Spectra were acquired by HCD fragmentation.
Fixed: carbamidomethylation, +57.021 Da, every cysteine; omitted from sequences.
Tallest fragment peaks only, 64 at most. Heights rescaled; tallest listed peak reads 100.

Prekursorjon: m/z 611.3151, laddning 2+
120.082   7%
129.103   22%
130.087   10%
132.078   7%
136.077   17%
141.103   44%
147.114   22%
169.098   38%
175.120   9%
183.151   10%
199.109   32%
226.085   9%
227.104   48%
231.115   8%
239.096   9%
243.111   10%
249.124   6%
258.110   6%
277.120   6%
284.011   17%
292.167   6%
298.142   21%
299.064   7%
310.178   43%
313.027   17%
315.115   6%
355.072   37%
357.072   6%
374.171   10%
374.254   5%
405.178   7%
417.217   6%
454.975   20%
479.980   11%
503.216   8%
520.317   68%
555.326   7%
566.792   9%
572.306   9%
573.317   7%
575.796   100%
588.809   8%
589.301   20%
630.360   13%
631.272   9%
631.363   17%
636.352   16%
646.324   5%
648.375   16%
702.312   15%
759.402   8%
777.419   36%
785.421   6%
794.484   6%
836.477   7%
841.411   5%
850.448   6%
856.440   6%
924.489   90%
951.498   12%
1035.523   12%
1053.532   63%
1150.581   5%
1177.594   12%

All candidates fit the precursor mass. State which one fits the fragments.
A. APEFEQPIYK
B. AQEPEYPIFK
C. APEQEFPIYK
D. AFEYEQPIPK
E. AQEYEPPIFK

Option A. Ion types: b and y; matched: 12 for A, 3 for B, 10 for C, 3 for D and 3 for E.

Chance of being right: 0.99
Marked peaks:
ion	m/z
y(9)²⁺	575.796
y(7)	924.489
y(4)	520.317
y(8)	1053.532
int PE	227.104
a(2)	141.103
y(2)	310.178
b(2)	169.098
y(6)	777.419
int PE-CO	199.109
y(1)-H2O	129.103
y(1)	147.114
b(3)	298.142
imm. Y	136.077
y(5)	648.375
b(6)	702.312
y(8)-H2O	1035.523
y(1)-NH3	130.087
int PEF	374.171
int PEFEQ	631.272
y(9)-H2O²⁺	566.792
int PEFE	503.216
y(6)-H2O	759.402
int FEQ	405.178
imm. F	120.082
y(2)-H2O	292.167
int EQ	258.110
int EF	277.120
int EF-CO	249.124
y(9)	1150.581